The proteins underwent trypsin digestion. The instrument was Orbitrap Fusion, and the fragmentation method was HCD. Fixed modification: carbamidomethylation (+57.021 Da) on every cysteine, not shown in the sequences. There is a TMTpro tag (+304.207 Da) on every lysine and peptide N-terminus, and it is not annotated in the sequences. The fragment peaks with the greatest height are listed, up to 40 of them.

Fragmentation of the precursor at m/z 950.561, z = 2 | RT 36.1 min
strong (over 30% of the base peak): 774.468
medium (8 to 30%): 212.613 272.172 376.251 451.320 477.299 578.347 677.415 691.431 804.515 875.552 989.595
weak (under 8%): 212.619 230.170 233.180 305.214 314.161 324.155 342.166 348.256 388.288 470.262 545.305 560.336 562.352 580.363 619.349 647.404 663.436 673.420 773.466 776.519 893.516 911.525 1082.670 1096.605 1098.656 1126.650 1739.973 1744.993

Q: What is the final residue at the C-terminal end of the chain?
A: K = lysine.

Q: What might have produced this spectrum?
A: ATTLIANHPPEK
Probability: 0.99
Could also be: none in contention

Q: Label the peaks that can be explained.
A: 774.47 (y4), 691.43 (b4), 677.42 (y3), 804.52 (b5), 451.32 (y1), 578.35 (b3), 875.55 (b6), 989.60 (b7), 376.25 (b1), 477.30 (b2), 580.36 (y2), 1126.65 (b8), 673.42 (b4-H2O), 663.44 (a4), 305.21 (intact tag), 348.26 (a1), 560.34 (b3-H2O), 911.53 (y5), 1096.61 (y7), 1098.66 (a8), 562.35 (y2-H2O), 776.52 (a5), 893.52 (y5-H2O), 324.16 (internal PPE)